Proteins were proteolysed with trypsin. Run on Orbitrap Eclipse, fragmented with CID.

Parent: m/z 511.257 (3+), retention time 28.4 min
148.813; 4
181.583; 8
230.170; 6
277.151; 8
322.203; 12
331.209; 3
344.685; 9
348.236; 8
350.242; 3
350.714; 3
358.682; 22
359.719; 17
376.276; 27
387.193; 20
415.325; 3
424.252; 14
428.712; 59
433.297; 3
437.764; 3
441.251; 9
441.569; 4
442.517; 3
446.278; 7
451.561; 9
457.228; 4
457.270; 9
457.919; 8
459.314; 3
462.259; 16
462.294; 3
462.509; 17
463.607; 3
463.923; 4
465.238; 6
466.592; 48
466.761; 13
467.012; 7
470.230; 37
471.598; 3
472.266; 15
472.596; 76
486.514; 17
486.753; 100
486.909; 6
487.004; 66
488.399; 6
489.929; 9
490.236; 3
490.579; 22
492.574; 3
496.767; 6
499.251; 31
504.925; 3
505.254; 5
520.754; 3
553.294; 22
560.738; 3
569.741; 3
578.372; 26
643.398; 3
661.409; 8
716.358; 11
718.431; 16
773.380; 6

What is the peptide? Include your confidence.
(tmt)-GHEYGT(ph)TTK(tmt)
Conf.: 0.99
Close rivals: -

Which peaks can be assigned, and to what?
b6-H3PO4++ (428.712); y1 (376.276); y3 (578.372); b4++ (358.682); b3 (553.294); b5++ (387.193); y5-H3PO4++ (359.719); y5-H3PO4 (718.431); b2 (424.252); b4 (716.358); y6-H3PO4++ (441.251); b3++ (277.151); y4-H3PO4 (661.409); b5 (773.380); cleaved tag (230.170); parent-H2O+++ (505.254); b8-H2O++ (569.741); y2-H2O (459.314); y4-H3PO4++ (331.209); y6++ (490.236)

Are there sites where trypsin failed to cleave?
Missed cleavages: none.

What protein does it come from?
Adenylosuccinate synthetase (Adss, Q8IDF6), residues 302 to 310.